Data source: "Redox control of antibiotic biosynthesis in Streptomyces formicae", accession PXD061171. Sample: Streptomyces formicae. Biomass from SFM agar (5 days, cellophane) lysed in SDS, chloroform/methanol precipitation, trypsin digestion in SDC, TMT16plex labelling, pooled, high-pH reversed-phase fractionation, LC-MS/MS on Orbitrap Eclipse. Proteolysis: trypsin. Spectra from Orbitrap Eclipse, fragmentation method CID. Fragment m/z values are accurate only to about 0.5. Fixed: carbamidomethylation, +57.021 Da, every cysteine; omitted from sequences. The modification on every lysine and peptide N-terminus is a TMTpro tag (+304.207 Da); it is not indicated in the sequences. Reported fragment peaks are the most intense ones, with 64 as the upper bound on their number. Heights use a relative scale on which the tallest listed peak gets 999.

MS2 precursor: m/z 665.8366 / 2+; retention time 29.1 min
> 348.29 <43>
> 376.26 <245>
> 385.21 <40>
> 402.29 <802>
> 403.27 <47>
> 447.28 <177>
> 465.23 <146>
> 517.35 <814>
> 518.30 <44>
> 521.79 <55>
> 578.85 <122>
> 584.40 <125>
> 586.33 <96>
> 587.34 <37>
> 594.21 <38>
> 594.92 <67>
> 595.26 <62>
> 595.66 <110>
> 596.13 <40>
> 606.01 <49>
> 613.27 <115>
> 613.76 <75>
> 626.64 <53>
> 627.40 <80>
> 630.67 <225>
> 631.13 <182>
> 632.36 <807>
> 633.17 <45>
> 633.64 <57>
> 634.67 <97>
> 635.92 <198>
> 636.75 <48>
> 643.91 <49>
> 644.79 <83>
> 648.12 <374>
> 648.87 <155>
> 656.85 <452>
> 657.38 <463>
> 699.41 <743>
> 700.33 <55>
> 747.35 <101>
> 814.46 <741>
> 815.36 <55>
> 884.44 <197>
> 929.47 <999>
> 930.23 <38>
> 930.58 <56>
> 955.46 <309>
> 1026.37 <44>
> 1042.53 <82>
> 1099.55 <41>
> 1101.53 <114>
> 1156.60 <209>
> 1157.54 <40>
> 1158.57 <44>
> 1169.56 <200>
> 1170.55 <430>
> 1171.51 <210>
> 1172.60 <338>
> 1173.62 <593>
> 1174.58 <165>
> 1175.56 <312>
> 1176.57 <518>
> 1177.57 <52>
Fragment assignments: y(3) +INR 402.29; y(4) +D 517.35; y(5) +D 632.36; y(6) +D 747.35; y(7) +H 884.44; y(8) +A 955.46; b(1) +A 376.26; b(2) +A 447.28; b(3) +H 584.40; b(4) +D 699.41; b(5) +D 814.46; b(6) +D 929.47; b(6)²⁺ 465.23; b(7) +I 1042.53; b(8) +N 1156.60; b(8)²⁺ 578.85; y(3)-NH3 385.21; a(1) 348.29; precursor-H2O²⁺ 656.85; y(3) iso1 403.27; y(4) iso1 518.30; y(5) iso1 633.17; b(4) iso1 700.33; b(5) iso1 815.36; b(8) iso1 1157.54
Possible sequences:
1) AAHDDDINR | very strong
Mods: only the fixed ones
Molecular formula: C48[13C]7H88N16[15N]2O20
Calculated mass: 1329.6598 Da
Error: -0.9 ppm
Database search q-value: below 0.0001
From protein: AAA ATPase forming ring-shaped complexes (arc, A0A291Q4L0)
Location: 2-10
Organism: Streptomyces formicae